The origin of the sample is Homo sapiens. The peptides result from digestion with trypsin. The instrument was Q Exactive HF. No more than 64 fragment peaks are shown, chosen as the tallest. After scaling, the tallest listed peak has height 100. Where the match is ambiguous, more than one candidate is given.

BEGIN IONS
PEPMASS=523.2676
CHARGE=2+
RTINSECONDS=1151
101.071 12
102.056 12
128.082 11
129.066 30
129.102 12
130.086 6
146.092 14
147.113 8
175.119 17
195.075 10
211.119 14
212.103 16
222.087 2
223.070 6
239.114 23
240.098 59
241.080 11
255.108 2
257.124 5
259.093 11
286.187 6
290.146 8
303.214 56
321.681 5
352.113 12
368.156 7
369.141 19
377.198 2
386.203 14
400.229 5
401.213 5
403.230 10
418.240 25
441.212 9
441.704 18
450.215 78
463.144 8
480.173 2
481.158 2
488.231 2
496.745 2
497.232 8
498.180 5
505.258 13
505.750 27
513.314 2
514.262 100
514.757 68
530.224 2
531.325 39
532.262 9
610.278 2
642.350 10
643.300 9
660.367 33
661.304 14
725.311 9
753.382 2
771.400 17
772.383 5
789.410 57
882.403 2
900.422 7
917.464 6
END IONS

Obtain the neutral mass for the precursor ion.
Using (m/z − 1.00728) × 2, the mass is 1044.521 Da.

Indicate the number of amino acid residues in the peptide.
Residue count: 8.

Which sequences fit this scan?
#1 QQEELDRK, high, 99%

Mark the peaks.
a1 101.071, immonium E 102.056, y1-H2O 129.102, y1-NH3 130.086, y1 147.113, b2-H2O 239.114, b2-NH3 240.098, int. EE-H2O 241.080, b2 257.124, int. EE 259.093, y2-NH3 286.187, y2 303.214, y5-H2O++ 321.681, b3-H2O 368.156, b3-NH3 369.141, y6-H2O++ 386.203, y3-H2O 400.229, y3-NH3 401.213, y3 418.240, b7-H2O++ 441.212, b7-NH3++ 441.704, b7++ 450.215, b4-NH3 498.180, y4-H2O 513.314, p-H2O++ 514.262, p-NH3++ 514.757, y4 531.325, b5-H2O 610.278, y5 660.367, b6-H2O 725.311, y6-H2O 771.400, y6-NH3 772.383, y6 789.410, b7-NH3 882.403, y7 917.464

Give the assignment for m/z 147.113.
m/z 147.113, ion y1, the last residue (K), charge 1+.

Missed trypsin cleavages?
1 altogether: after R7.

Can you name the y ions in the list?
y1, y2, y3, y4, y5, y6 and y7.

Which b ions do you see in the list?
b2 and b7.